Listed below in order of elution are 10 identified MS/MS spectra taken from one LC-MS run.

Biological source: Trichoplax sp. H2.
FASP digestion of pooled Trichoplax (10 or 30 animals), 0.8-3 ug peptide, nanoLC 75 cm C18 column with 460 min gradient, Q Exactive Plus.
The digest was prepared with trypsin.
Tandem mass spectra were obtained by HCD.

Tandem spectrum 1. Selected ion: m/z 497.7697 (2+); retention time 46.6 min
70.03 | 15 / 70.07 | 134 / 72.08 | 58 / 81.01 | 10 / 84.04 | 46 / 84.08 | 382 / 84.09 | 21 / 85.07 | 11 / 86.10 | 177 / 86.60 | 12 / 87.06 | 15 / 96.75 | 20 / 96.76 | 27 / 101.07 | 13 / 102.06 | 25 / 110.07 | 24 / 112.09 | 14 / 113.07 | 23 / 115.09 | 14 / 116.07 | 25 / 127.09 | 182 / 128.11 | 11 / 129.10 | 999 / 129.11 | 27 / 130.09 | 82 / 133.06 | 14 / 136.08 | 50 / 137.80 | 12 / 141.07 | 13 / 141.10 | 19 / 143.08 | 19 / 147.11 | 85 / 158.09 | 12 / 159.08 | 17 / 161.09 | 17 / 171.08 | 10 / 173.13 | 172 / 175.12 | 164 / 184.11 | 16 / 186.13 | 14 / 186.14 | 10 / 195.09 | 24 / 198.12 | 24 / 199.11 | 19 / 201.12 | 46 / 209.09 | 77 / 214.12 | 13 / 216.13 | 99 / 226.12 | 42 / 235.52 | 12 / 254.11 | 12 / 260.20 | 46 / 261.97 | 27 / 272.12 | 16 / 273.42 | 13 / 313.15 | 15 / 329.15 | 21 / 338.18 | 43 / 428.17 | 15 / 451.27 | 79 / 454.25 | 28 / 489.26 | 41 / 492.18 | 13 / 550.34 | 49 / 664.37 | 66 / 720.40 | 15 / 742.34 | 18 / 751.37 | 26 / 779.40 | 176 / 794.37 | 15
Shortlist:
1) SKDNVLYR, 0.99
Marked peaks:
72.08  imm(V)
84.08  imm(K-NH3)
86.10  imm(L/I)
87.06  imm(N)
112.09  imm(R-NH3)
129.11  imm(R)
136.08  imm(Y)
158.09  y1-NH3+
175.12  y1+
198.12  b2-H2O+
199.11  b2-NH3+
216.13  b2+
313.15  b3-H2O+
329.15  DNV internal
338.18  y2+
428.17  b4-NH3+
451.27  y3+
454.25  y7++
489.26  precursor-NH3++
550.34  y4+
779.40  y6+

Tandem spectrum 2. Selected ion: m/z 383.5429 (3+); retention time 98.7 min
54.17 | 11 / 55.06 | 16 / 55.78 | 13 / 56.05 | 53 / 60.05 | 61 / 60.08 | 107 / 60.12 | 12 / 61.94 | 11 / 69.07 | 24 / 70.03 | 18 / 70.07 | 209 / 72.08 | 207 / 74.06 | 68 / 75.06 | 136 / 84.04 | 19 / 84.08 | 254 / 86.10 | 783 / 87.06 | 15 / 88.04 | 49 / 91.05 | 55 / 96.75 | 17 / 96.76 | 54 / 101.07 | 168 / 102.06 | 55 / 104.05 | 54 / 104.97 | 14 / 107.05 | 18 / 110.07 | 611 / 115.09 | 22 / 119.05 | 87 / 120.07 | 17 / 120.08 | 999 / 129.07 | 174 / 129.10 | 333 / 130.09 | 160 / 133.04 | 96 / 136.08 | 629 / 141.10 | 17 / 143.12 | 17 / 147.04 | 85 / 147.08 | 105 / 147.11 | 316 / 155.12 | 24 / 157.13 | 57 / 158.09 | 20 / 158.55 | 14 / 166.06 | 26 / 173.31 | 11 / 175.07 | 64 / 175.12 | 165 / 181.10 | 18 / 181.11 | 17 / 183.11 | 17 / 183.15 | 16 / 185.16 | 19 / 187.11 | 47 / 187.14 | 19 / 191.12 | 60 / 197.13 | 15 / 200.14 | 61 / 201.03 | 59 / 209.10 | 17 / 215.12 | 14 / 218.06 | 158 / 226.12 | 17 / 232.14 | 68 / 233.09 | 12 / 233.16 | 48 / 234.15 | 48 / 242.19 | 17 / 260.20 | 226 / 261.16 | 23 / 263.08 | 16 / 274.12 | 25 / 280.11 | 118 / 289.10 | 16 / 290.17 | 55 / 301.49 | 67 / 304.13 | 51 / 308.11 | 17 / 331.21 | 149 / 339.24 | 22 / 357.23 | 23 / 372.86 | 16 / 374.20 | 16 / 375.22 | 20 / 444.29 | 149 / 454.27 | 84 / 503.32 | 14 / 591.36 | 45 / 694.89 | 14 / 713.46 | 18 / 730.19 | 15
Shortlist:
1) AGC[Carbamidomethyl]FPIKDIK, 0.99
Marked peaks:
70.07  imm(P)
74.06  y1++
84.08  imm(K-NH3)
86.10  imm(L/I)
88.04  imm(D)
101.07  a2+
120.08  imm(F)
129.07  b2+
129.10  y1-H2O+
130.09  y1-NH3+
133.04  imm(C(cam))
147.11  y1+
242.19  y2-H2O+
260.20  y2+
289.10  b3+
339.24  PIK internal
357.23  y6++
375.22  y3+
454.27  PIKD internal
503.32  y4+
713.46  y6+

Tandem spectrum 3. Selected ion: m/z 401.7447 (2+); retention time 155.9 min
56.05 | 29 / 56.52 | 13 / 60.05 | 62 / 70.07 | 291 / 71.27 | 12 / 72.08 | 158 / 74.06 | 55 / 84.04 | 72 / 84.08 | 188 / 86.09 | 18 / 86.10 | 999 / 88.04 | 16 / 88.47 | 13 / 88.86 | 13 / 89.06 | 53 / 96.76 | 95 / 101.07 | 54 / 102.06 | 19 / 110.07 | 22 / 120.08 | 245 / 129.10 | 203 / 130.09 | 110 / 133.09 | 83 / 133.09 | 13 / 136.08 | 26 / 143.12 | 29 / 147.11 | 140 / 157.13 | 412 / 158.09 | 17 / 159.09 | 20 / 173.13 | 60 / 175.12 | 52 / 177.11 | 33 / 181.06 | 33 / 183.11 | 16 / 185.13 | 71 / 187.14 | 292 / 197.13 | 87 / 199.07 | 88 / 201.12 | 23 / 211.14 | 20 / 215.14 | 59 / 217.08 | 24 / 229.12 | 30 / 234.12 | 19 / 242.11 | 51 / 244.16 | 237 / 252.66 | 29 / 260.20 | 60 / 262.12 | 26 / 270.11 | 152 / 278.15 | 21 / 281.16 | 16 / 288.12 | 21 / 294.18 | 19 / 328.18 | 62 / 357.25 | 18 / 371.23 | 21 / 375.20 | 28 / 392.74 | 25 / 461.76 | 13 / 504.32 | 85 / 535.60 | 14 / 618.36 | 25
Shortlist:
1) ALNFLPK, 0.98
Marked peaks:
70.07  imm(P)
84.08  imm(K-NH3)
86.10  imm(L/I)
120.08  imm(F)
129.10  y1-H2O+
130.09  y1-NH3+
147.11  y1+
157.13  a2+
185.13  b2+
211.14  LP internal
234.12  NF-CO internal
244.16  y2+
252.66  y4++
262.12  NF internal
281.16  b3-H2O+
357.25  y3+
375.20  LNF internal
392.74  precursor-H2O++
504.32  y4+
618.36  y5+

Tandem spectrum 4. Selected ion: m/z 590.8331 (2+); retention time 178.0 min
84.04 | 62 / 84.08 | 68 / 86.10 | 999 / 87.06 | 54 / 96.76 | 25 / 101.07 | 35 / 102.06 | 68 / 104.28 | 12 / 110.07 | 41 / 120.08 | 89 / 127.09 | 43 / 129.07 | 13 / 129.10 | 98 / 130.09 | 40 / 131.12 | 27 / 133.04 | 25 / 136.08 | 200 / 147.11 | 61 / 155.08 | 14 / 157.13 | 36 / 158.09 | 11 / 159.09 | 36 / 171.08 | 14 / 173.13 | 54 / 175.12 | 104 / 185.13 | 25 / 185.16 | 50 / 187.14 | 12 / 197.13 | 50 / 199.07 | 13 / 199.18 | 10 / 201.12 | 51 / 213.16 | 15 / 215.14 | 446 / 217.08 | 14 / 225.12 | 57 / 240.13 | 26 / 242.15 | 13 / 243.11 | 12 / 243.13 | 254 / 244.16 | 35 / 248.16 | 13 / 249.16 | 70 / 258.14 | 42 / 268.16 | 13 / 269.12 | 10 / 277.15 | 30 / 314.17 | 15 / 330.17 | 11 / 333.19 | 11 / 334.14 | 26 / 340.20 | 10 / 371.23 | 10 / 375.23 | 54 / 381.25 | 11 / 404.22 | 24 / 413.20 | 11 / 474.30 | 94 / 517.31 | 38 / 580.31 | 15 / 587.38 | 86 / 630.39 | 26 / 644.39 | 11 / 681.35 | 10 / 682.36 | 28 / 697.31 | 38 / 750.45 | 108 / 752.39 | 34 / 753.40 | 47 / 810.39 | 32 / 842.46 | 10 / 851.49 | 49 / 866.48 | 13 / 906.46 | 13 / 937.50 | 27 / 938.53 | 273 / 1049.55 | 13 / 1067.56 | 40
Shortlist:
1) IESTYIVSLR, 0.99
Marked peaks:
84.04  imm(E-H2O)
86.10  imm(L/I)
102.06  imm(E)
136.08  imm(Y)
158.09  y1-NH3+
173.13  SL-CO internal
175.12  y1+
185.16  IV-CO internal
199.07  ES-H2O internal
201.12  SL internal
213.16  IV internal
215.14  a2+
217.08  ES internal
225.12  b2-H2O+
243.13  b2+
249.16  YI-CO internal
277.15  YI internal
330.17  b3+
375.23  y3+
413.20  b4-H2O+
474.30  y4+
587.38  y5+
750.45  y6+
851.49  y7+
938.53  y8+
1049.55  y9-H2O+

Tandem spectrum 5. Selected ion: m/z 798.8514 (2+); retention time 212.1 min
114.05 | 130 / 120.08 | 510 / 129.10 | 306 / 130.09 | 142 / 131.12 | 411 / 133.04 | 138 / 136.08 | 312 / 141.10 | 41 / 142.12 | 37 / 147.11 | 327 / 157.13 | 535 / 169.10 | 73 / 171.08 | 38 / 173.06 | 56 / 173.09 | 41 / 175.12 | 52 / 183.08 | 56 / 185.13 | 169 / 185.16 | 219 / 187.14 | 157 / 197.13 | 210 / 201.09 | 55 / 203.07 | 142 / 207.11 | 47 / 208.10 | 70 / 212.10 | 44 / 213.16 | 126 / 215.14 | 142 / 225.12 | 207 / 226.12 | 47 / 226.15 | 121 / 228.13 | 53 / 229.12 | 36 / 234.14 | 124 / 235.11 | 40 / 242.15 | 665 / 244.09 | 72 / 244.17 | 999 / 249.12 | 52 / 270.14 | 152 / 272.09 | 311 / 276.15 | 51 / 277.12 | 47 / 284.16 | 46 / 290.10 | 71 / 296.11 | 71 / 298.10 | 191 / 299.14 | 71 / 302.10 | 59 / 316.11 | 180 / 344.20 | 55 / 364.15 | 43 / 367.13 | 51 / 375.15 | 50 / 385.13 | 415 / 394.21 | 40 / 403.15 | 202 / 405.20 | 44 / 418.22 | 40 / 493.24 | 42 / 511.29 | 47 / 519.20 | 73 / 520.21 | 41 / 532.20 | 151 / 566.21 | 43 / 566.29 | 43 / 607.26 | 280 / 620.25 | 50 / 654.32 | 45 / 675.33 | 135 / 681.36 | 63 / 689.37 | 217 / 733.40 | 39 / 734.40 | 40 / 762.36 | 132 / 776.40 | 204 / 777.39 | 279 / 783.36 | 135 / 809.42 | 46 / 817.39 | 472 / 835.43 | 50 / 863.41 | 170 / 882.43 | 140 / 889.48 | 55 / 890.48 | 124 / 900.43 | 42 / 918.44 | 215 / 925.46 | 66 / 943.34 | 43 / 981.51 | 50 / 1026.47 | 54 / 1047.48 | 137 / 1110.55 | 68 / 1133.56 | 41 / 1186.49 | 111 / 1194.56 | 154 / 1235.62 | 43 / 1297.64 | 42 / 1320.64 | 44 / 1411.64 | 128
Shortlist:
1) [Acetyl]-ASDSFETPISDEEK, 0.99
Marked peaks:
114.05  b1+
120.08  imm(F)
129.10  y1-H2O+
130.09  y1-NH3+
147.11  y1+
173.09  a2+
183.08  b2-H2O+
201.09  b2+
272.09  SDS-H2O internal
276.15  y2+
290.10  SDS internal
298.10  b3-H2O+
316.11  b3+
364.15  SFE internal
375.15  a4+
385.13  b4-H2O+
403.15  b4+
405.20  y3+
532.20  b5-H2O+
607.26  y5+
817.39  y7+
900.43  y8-H2O+
918.44  y8+
1047.48  y9+
1194.56  y10+
Likely interfering peptide: ITFTNEISPVC[Carbamidomethyl]VSK/2 at m/z 797.91, with b2+ 215.14, y2+ 234.14, y4+ 493.24, y6+ 689.37, y7+ 776.40, y8+ 889.48

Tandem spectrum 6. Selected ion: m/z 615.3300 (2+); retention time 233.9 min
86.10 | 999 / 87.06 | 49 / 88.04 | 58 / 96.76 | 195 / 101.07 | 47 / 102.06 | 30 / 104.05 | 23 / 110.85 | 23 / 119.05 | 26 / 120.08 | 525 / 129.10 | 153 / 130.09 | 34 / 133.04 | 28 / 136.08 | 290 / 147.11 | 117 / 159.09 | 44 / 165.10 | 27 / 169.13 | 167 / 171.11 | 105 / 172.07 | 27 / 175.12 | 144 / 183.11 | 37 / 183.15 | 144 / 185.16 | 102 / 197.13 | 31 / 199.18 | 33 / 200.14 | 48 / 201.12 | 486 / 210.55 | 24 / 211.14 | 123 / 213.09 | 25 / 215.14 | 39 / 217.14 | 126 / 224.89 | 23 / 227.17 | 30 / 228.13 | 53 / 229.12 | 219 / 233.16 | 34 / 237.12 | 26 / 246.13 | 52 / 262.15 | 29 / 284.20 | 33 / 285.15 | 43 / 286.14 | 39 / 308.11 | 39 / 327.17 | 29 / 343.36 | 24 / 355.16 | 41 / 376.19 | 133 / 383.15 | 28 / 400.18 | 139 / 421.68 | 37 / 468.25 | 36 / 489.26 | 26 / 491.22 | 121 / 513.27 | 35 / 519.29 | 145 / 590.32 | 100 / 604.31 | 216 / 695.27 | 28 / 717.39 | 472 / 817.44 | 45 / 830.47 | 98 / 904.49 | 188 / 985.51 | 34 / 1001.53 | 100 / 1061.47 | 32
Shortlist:
1) DLGNILLDNSR, 0.99
Marked peaks:
86.10  imm(L/I)
87.06  imm(N)
88.04  a1+
171.11  LG internal
172.07  GN internal
175.12  y1+
199.18  IL-CO internal
200.14  NI-CO internal
201.12  a2+
227.17  IL internal
228.13  NI internal
229.12  b2+
262.15  y2+
285.15  LGN internal
286.14  b3+
376.19  y3+
383.15  b4-NH3+
400.18  b4+
491.22  y4+
513.27  b5+
604.31  y5+
717.39  y6+
830.47  y7+
1001.53  y9+

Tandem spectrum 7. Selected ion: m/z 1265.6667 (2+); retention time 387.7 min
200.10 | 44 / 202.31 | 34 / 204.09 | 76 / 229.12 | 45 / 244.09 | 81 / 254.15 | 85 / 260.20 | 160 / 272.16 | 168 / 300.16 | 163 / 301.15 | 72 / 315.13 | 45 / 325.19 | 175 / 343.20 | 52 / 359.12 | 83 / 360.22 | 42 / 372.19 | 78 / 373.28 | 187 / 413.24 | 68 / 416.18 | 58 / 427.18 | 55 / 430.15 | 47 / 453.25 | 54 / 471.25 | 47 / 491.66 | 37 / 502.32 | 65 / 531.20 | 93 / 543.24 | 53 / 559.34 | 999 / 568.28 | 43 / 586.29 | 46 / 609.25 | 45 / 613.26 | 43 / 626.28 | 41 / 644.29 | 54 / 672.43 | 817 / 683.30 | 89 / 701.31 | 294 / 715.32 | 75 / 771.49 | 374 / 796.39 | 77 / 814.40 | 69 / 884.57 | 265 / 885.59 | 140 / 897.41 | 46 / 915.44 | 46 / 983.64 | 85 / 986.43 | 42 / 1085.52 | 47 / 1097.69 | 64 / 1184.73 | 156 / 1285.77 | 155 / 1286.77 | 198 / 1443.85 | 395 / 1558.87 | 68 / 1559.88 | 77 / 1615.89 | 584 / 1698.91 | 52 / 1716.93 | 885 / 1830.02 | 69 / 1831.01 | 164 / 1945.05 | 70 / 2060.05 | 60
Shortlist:
1) VATAQDDITGDGTTSNVLVIGELLK, 0.99
Marked peaks:
200.10  AQ internal
229.12  DI internal
244.09  QD internal
254.15  b3-H2O+
260.20  y2+
272.16  b3+
300.16  IGE internal
301.15  TAQ internal
315.13  AQD internal
325.19  b4-H2O+
343.20  b4+
359.12  QDD internal
372.19  ATAQ internal
373.28  y3+
413.24  IGEL internal
416.18  TAQD internal
453.25  b5-H2O+
471.25  b5+
502.32  y4+
559.34  y5+
568.28  b6-H2O+
586.29  b6+
672.43  y6+
683.30  b7-H2O+
701.31  b7+
771.49  y7+
796.39  b8-H2O+
814.40  b8+
884.57  y8+
897.41  b9-H2O+
915.44  b9+
983.64  y9+
1097.69  y10+
1184.73  y11+
1285.77  y12+
1286.77  y12+ 13C
1443.85  y14+
1558.87  y15+
1559.88  y15+ 13C
1615.89  y16+
1698.91  y17-H2O+
1716.93  y17+
1830.02  y18+
1945.05  y19+
2060.05  y20+

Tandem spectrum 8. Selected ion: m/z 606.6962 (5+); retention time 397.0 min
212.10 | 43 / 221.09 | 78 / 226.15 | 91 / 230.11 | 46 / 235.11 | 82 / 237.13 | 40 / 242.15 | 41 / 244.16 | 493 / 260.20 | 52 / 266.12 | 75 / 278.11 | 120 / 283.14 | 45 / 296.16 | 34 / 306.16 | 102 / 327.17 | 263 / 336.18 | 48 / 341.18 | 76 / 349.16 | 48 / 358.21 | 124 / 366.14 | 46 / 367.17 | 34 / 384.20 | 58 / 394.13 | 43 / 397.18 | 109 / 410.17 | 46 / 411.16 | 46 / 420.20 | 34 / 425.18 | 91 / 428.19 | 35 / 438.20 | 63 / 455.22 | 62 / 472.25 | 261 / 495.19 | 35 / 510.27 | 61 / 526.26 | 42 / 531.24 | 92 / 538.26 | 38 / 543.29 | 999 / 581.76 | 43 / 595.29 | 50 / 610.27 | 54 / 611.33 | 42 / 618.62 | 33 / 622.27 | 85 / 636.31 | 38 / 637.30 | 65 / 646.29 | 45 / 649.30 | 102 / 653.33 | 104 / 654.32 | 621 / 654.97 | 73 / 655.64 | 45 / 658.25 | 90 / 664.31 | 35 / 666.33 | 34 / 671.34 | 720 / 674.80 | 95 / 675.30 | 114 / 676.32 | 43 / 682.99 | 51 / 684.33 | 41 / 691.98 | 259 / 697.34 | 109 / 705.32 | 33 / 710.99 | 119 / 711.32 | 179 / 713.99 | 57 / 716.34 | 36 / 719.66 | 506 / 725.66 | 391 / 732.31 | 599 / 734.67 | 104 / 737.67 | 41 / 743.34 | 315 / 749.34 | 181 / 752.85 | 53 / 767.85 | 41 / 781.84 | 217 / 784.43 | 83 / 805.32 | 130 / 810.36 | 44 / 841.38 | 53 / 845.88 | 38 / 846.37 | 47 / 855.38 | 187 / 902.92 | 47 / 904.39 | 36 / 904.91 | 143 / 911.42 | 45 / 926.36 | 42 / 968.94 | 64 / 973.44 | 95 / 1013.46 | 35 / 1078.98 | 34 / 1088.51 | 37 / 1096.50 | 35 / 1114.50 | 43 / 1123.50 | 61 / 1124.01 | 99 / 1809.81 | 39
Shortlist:
1) GYGFIHRDDTGEDVFVHQTAIQANNPK, 0.99
Marked peaks:
212.10  NP internal
221.09  b2+
226.15  y2-H2O+
230.11  QT internal
237.13  VH internal
242.15  IQ internal
244.16  y2+
266.12  HQ internal
278.11  b3+
336.18  y6++
341.18  y3-NH3+
349.16  HQT-H2O internal
358.21  y3+
367.17  HQT internal
384.20  y7-NH3++
397.18  a4+
425.18  b4+
428.19  QANN internal
455.22  y4-NH3+
472.25  y4+
510.27  a5+
531.24  b9++
538.26  b5+
543.29  y5+
581.76  b10++
610.27  b11++
649.30  b17+++
654.32  y6-NH3+
671.34  y6+
674.80  b12++
675.30  b12++ 13C
691.98  b18+++
725.66  b19+++
732.31  b13++
749.34  b20+++
781.84  b14++
784.43  y7+
846.37  b15-H2O++
855.38  b15++
904.91  b16++
973.44  b17++
1078.98  b19-H2O++
1114.50  b20-H2O++
1123.50  b20++
1124.01  b20++ 13C

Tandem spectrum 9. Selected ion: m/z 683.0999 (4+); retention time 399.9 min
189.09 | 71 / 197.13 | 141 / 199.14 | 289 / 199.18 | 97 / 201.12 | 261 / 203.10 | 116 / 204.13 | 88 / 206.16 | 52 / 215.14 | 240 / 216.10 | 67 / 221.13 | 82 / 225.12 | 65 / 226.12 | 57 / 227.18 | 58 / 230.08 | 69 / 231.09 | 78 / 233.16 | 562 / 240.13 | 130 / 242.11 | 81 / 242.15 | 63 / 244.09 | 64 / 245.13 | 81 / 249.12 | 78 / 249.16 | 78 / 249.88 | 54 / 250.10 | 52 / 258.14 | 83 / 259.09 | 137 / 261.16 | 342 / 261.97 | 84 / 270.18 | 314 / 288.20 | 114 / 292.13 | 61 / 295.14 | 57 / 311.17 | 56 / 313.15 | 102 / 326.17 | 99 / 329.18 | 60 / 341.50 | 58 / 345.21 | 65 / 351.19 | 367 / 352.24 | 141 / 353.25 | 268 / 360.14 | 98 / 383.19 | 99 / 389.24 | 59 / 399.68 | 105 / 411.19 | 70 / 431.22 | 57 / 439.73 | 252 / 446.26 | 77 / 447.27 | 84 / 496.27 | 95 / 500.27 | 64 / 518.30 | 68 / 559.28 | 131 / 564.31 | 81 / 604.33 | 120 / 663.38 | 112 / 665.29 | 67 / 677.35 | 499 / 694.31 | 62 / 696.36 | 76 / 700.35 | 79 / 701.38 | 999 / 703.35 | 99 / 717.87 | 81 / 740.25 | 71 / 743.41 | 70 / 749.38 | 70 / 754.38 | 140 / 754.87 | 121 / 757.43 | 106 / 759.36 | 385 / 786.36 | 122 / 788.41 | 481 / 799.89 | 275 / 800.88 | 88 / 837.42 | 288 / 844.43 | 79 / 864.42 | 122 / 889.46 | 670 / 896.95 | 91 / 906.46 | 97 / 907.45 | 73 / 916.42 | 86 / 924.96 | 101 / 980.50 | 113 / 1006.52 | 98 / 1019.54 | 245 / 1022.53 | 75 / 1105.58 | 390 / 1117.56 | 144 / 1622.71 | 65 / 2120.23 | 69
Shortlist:
1) KEEKDYIIFTTTEELTSPSQIEK, 0.90
Marked peaks:
240.13  b2-H2O+
258.14  b2+
313.15  PSQ internal
351.19  y6++
360.14  TEE internal
389.24  y3+
500.27  y4-NH3+
604.33  y5+
701.38  y6+
788.41  y7+
799.89  b13++
864.42  b14++
889.46  y8+
906.46  b7+
1019.54  b8+

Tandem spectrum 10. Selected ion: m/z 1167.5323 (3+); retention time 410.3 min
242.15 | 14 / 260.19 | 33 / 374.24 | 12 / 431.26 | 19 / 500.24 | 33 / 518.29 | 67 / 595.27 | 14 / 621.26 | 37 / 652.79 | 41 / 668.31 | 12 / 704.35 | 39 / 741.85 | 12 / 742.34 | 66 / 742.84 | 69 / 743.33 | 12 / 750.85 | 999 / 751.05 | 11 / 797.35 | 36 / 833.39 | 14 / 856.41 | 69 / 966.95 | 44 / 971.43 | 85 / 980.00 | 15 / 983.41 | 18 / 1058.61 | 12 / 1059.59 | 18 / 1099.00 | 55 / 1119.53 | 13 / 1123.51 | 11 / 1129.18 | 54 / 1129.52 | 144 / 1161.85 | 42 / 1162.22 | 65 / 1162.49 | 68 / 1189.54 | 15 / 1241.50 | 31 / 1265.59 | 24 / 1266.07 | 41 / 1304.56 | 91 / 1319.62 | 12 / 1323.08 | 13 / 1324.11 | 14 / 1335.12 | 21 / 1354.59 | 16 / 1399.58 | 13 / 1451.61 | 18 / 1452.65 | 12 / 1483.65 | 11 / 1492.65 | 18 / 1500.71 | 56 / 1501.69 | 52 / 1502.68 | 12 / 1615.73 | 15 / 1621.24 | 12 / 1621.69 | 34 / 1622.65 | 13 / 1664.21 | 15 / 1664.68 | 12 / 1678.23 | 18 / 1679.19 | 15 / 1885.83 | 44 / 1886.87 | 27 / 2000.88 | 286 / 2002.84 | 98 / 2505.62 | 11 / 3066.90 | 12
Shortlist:
1) DIRDQLDDFADFYASLDPGNRNEEGESGNLK, 0.90
Marked peaks:
242.15  QL internal
260.19  y2+
374.24  y3+
431.26  y4+
500.24  b4+
518.29  y5+
595.27  b10++
652.79  b11++
668.31  PGNRNE internal
704.35  y7+
741.85  y14-H2O++
742.34  y14-NH3++
742.84  y14-NH3++ 13C
750.85  y14++
833.39  y8+
856.41  b7+
971.43  b8+
1099.00  y20++
1129.18  y30+++
1129.52  y30+++ 13C
1161.85  precursor-NH3+++
1189.54  b10+
1304.56  b11+
1323.08  y24++
1451.61  b12+
1483.65  y14-NH3+
1492.65  y27-NH3++
1500.71  y14+
1615.73  y15+
1885.83  b16+
1886.87  y18+
2000.88  b17+